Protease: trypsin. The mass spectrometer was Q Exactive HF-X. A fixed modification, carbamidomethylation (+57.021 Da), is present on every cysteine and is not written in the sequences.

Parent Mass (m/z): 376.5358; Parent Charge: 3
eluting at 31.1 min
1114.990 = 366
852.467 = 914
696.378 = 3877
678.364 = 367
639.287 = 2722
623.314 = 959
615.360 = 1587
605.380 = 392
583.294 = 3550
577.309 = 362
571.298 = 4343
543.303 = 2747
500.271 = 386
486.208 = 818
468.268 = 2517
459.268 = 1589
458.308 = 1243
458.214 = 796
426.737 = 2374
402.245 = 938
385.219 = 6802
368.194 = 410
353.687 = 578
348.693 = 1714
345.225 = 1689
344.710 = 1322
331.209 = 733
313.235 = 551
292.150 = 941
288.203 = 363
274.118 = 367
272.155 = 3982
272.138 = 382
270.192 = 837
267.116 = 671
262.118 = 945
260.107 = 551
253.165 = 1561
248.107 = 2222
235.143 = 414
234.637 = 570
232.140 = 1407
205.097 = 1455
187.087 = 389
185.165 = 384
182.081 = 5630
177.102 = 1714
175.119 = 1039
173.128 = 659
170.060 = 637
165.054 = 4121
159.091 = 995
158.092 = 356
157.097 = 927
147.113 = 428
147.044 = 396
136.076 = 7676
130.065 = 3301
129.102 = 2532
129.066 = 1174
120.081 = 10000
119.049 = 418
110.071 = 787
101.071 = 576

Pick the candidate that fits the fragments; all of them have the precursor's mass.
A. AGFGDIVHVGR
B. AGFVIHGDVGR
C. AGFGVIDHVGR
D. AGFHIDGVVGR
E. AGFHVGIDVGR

AGFGVIDHVGR, option C.

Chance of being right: 0.99
Interpreted peaks: 101.071 (a2) | 110.071 (imm(H)) | 120.081 (imm(F)) | 129.066 (b2) | 158.092 (y1-NH3) | 175.119 (y1) | 232.140 (y2) | 234.637 (y4++) | 262.118 (GFG internal) | 292.150 (y5++) | 331.209 (y3) | 348.693 (y6++) | 426.737 (y8++) | 468.268 (y4) | 500.271 (y9++) | 583.294 (y5) | 678.364 (y6-H2O) | 696.378 (y6) | 852.467 (y8)